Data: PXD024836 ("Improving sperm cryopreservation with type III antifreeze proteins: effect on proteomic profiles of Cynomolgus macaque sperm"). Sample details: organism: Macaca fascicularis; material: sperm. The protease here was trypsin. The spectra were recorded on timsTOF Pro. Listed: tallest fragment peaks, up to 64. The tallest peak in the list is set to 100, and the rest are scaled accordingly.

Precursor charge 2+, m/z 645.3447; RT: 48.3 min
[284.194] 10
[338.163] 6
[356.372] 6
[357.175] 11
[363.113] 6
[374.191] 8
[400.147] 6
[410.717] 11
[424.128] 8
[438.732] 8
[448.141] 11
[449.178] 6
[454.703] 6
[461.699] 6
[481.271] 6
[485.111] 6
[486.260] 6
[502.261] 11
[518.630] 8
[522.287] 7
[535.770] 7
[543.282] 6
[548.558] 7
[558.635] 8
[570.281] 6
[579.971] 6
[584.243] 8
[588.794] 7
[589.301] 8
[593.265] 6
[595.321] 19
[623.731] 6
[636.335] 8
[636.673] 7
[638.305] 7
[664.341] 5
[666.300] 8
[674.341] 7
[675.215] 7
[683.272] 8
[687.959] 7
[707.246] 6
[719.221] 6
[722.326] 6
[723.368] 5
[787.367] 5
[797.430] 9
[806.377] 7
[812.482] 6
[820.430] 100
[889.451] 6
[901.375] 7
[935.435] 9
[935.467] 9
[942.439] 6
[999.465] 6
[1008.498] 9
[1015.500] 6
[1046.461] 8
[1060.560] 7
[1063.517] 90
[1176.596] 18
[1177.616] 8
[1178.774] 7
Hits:
1. ILGADPQFGLMK | 99%
Formula: C59H96N14O16S
Error: -7.8 ppm
Intensity explained: 41%
Observed mass: 1288.675 Da
Specificity: one end was not made by the enzyme
Order taken from the database: A4-D5, P6-Q7, F8-K12
Annotation: [(284.194, "b3"), (357.175, "internal-LGAD"), (410.717, "y7(2+)"), (595.321, "y5"), (636.335, "precursor-H2O(2+)"), (820.430, "y7"), (1063.517, "y10"), (1176.596, "y11")]